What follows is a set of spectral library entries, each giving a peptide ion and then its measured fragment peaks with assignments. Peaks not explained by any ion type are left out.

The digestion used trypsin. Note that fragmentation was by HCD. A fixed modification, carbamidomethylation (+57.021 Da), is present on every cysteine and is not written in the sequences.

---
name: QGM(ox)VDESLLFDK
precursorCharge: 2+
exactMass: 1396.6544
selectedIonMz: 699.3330
peak_list:
- [147.1125, 27, "y1"]
- [168.0763, 8, "b2-H2O"]
- [173.1280, 7, "int SL-CO"]
- [201.1229, 7, "int SL"]
- [262.1397, 42, "y2"]
- [316.0958, 100, "b3-NH3"]
- [333.1219, 13, "b3"]
- [409.2073, 47, "y3"]
- [522.2937, 27, "y4"]
- [530.1950, 7, "b5-NH3"]
- [690.3259, 22, "precursor-H2O 2+"]
- [722.4081, 15, "y6"]
- [851.4506, 21, "y7"]
- [858.3726, 12, "b8-H2O"]
- [966.4714, 43, "y8"]
- [1065.5461, 20, "y9"]
Confidence in the match: high